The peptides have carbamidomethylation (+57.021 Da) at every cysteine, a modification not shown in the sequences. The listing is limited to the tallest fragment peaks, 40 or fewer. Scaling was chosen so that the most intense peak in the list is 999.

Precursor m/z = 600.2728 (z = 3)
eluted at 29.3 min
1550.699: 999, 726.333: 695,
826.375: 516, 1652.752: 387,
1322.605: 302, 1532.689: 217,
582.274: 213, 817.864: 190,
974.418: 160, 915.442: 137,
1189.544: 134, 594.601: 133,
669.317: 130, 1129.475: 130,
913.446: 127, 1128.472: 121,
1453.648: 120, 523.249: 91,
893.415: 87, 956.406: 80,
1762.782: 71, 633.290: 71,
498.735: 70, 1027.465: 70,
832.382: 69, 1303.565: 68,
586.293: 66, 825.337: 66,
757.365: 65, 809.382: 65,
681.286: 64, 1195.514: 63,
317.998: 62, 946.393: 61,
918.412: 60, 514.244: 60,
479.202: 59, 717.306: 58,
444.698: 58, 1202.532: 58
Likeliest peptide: FTVEGHTDSVGSASYNK 99%
Calculated monoisotopic mass: 1797.8170 Da
Error: -11.3 ppm
Matched intensity: 58%
Cleavages seen: 8 of 16
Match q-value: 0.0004
Neutral mass: 1797.797 Da
Residues whose order the peaks leave open: V3-E4, H6-T7, D8-S9, S12-K17
Matched peaks: 594.601 (precursor-NH3^3+), 633.290 (y12^2+), 669.317 (y6), 717.306 (y14-H2O^2+), 726.333 (y7), 817.864 (b16-H2O^2+), 826.375 (y16^2+), 956.406 (b9-H2O), 974.418 (b9), 1027.465 (y10), 1322.605 (y13), 1532.689 (y15-H2O), 1550.699 (y15)

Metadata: Cleavage enzyme: trypsin. The instrument was timsTOF Pro.